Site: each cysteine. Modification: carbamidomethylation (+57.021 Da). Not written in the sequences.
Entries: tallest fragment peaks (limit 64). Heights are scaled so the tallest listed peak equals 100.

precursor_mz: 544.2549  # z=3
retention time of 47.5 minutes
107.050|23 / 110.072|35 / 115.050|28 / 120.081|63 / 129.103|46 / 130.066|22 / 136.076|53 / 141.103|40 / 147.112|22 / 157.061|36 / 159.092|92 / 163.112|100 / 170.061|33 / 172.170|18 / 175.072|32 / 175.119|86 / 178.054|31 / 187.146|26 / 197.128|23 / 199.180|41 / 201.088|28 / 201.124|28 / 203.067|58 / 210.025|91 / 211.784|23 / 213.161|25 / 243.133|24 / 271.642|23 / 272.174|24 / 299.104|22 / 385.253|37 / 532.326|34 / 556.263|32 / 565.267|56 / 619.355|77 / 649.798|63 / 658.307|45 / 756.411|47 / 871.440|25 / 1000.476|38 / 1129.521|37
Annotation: 175.119 y1 +R, 385.253 y3 +PI, 532.326 y4 +F, 619.355 y5 +S, 756.411 y6 +H, 871.440 y7 +D, 1000.476 y8 +E, 1129.521 y9 +E, 565.267 y9++, 658.307 y10++ +W, 203.067 b2 +SD, 556.263 y9-H2O++, 649.798 y10-NH3++, 175.072 a2, 110.072 immonium H, 120.081 immonium F, 159.092 immonium W
Candidate: SDLWEEDHSFPIR
Assignment confidence: near certain, 99%
Modified residues: none | Theoretical neutral mass: 1629.7423 Da | Cleavages seen: 10 of 12 | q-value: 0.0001 | Observed mass: 1629.743 Da

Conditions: The proteins were cleaved with trypsin. Run on Q Exactive, fragmented with HCD.